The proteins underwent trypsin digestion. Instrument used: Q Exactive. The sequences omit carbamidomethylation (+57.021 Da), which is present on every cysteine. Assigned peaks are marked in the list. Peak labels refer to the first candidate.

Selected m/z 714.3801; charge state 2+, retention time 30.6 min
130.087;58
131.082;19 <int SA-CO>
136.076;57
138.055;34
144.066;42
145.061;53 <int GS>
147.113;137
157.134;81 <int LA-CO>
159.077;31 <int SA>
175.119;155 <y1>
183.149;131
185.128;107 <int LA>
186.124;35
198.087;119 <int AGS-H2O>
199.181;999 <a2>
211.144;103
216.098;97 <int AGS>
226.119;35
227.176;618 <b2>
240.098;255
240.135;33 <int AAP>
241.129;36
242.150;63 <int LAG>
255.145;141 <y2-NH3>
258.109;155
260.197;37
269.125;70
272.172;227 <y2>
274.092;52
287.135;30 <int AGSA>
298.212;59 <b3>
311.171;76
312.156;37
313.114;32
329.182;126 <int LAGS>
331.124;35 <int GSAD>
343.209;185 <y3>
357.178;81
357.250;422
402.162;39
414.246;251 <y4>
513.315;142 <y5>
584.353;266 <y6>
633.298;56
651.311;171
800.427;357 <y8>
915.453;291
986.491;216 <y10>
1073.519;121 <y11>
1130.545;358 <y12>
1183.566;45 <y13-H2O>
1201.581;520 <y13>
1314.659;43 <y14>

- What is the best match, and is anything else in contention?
  ILAGSADSEAVAAPR
ID confidence: 99%

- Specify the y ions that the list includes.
  y1, y2, y3, y4, y5, y6, y8, y10, y11, y12, y13 and y14.